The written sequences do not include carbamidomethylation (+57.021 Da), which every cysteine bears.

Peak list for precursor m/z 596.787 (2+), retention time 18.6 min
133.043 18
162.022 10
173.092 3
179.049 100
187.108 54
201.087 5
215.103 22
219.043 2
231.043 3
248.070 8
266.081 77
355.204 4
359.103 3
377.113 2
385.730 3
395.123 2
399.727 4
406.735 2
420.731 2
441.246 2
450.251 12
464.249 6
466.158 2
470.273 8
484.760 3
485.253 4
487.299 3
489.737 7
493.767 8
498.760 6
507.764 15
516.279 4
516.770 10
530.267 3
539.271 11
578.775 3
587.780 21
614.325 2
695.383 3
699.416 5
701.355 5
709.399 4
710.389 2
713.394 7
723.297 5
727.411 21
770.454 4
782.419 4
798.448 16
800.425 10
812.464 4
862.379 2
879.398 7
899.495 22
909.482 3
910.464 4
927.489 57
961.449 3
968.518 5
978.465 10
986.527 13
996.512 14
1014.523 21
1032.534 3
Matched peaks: y1 at 179.049, y2 at 266.081, y3 at 395.123, y4 at 466.158, y6 at 723.297, y7 at 879.398, y8 at 978.465, y8 2+ at 489.737, y9 2+ at 539.271, b2 at 215.103, b4 at 470.273, b6 at 727.411, b7 at 798.448, b7 2+ at 399.727, b8 at 927.489, b8 2+ at 464.249, b9 at 1014.523, b9 2+ at 507.764, y2-H2O at 248.070, y3-H2O at 377.113, y7-NH3 at 862.379, y8-NH3 at 961.449, y9-H2O 2+ at 530.267, b6-H2O at 709.399, b6-NH3 at 710.389, b6-H2O 2+ at 355.204, b8-H2O at 909.482, b8-NH3 at 910.464, b9-H2O at 996.512, b9-H2O 2+ at 498.760, a2 at 187.108, a6 at 699.416, a7 at 770.454, a8 at 899.495, a9 at 986.527, prec-H2O 2+ at 587.780, int(EA-CO) at 173.092, int(EA) at 201.087, C(cam) immonium at 133.043
Peptide call: DVVRKEAESC (99%)
Mods: only the fixed ones
Explained intensity: 84%
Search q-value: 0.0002
Protein match: Tubulin beta chain (LOC113494444, A0A7E5VJV7)
Residues: 118-127
Stretches of unproven order: K5-E6

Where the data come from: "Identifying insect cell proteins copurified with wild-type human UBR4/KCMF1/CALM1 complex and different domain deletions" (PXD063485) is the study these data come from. Derived from Trichoplusia ni. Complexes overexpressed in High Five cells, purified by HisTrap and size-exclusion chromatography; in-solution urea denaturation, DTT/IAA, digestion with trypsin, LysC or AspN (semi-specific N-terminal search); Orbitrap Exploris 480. The sample: strain: High Five cells; material: purified recombinant human UBR4/KCMF1/CALM1 complex with copurified insect proteins; extract: HisTrap affinity and size-exclusion purification. Protease for the digest: Asp-N. Fragmentation by HCD; spectra measured on Orbitrap Exploris 480.